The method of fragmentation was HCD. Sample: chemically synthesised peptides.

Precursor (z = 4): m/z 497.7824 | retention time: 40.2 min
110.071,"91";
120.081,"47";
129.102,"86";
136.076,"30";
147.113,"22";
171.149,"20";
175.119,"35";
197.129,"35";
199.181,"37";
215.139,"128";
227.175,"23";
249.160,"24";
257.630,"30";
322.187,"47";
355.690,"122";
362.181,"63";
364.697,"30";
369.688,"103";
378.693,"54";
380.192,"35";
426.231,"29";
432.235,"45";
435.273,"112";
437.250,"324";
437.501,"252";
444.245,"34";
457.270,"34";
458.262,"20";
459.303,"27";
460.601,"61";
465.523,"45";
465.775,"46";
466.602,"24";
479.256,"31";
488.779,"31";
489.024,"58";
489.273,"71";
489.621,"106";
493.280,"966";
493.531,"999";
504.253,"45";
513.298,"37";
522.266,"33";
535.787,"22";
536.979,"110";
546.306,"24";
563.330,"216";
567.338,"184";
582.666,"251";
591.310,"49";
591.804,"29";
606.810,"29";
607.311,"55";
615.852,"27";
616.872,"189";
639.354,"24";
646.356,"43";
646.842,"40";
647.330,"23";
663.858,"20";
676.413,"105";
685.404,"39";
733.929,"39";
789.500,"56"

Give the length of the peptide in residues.
17 residues long.

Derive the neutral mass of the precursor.
In daltons, 1987.100, from (m/z − 1.00728) × 4.

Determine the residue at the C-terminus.
Arginine, symbol R.

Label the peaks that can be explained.
mz,ion
175.119,y1+ +R
322.187,y2+ +F
435.273,y3+ +L
563.330,y4+ +Q
676.413,y5+ +I
789.500,y6+ +L
459.303,y7++ +K
567.338,y9++ +SE
616.872,y10++ +V
685.404,y11++ +H
457.270,y11+++
733.929,y12++ +P
489.621,y12+++
513.298,y13+++ +A
536.979,y14+++ +A
582.666,y15+++ +H
437.250,y15++++
465.523,y16++++ +I
380.192,b3+ +EIH
522.266,b5+ +AA
378.693,b7++ +PH
546.306,y4-NH3+
362.181,b3-H2O+
504.253,b5-H2O+
369.688,b7-H2O++
591.310,b11-H2O++
591.804,b11-NH3++
215.139,a2+
493.280,prec-H2O++++
493.531,prec-NH3++++
199.181,int. LI-CO
227.175,int. LI
444.245,int. VSEK
458.262,int. SEKL
110.071,immonium H
120.081,immonium F
437.501,y15++++ isotope
465.775,y16++++ isotope

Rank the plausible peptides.
EIHAAPHVSEKLIQLFR - 99%